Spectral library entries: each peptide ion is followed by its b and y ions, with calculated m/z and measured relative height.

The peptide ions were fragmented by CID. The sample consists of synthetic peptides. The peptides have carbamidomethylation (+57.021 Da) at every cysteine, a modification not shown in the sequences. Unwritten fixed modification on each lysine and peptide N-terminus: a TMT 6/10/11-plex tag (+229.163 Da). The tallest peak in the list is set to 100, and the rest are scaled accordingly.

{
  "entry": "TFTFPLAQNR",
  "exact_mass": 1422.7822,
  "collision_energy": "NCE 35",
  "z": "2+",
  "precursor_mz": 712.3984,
  "MZ": [289.162, 331.218, 417.220, 478.286, 488.258, 547.293, 579.334, 601.342, 698.394, 726.402, 823.455, 845.463, 936.539, 946.510, 1007.576, 1093.579, 1135.635, 1249.678],
  "ab": [2, 23, 4, 24, 8, 2, 47, 5, 100, 55, 5, 45, 35, 52, 30, 67, 13, 15],
  "assignment": ["y2", "b1", "y3", "b2", "y4", "y9²⁺", "b3", "y5", "y6", "b4", "b5", "y7", "b6", "y8", "b7", "y9", "b8", "b9"]
}

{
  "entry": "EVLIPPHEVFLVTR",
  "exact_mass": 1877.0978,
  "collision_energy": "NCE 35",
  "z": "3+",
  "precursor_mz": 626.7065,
  "MZ": [359.213, 375.235, 458.281, 488.319, 500.782, 508.311, 549.309, 571.365, 572.832, 597.835, 635.388, 684.449, 695.900, 734.456, 752.442, 781.502, 801.977, 863.499, 1000.557, 1097.610, 1194.663],
  "ab": [2, 2, 5, 4, 28, 14, 6, 35, 24, 78, 12, 100, 7, 18, 4, 1, 2, 23, 8, 11, 4],
  "assignment": ["b1", "y3", "b2", "y4", "y8²⁺", "b7²⁺", "y9²⁺", "b3", "b8²⁺", "y10²⁺", "y5", "b4", "b10²⁺", "y6", "b11²⁺", "b5", "b12²⁺", "y7", "y8", "y9", "y10"]
}

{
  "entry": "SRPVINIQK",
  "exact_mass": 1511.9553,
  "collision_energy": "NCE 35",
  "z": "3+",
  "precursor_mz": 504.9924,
  "MZ": [237.155, 285.682, 309.213, 335.216, 366.234, 376.276, 391.758, 422.776, 448.779, 472.311, 473.303, 520.837, 569.351, 570.356, 617.418, 669.424, 731.461, 782.509, 844.545, 896.552, 1009.636, 1040.667],
  "ab": [3, 1, 3, 12, 2, 46, 21, 1, 100, 2, 4, 2, 25, 7, 25, 17, 17, 10, 4, 12, 3, 2],
  "assignment": ["b2²⁺", "b3²⁺", "y3²⁺", "b4²⁺", "y4²⁺", "y1", "b5²⁺", "y5²⁺", "b6²⁺", "y6²⁺", "b2", "y7²⁺", "b8²⁺", "b3", "y3", "b4", "y4", "b5", "y5", "b6", "b7", "y7"]
}

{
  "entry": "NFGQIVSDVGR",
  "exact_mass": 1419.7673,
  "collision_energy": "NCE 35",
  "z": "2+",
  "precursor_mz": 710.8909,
  "MZ": [232.140, 316.672, 331.209, 344.213, 446.236, 491.282, 533.268, 548.303, 632.336, 676.362, 745.420, 789.446, 873.479, 888.514, 930.500, 975.546, 1077.569, 1090.573, 1189.641, 1246.663],
  "ab": [1, 3, 70, 13, 2, 9, 6, 6, 10, 26, 8, 27, 3, 22, 20, 7, 18, 100, 5, 7],
  "assignment": ["y2", "y6²⁺", "y3", "b1", "y4", "b2", "y5", "b3", "y6", "b4", "y7", "b5", "y8", "b6", "y9", "b7", "y10", "b8", "b9", "b10"]
}

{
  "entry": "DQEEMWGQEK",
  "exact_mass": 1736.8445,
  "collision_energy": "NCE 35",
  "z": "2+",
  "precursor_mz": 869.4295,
  "MZ": [345.197, 376.276, 473.256, 504.263, 505.318, 602.298, 633.377, 690.398, 731.341, 862.381, 876.478, 1007.518, 1048.461, 1105.482, 1136.561, 1233.541, 1265.603, 1362.583, 1393.662],
  "ab": [38, 42, 25, 1, 22, 46, 19, 88, 100, 14, 31, 56, 48, 18, 43, 21, 15, 35, 22],
  "assignment": ["b1", "y1", "b2", "y6²⁺", "y2", "b3", "y3", "y4", "b4", "b5", "y5", "y6", "b6", "b7", "y7", "b8", "y8", "b9", "y9"]
}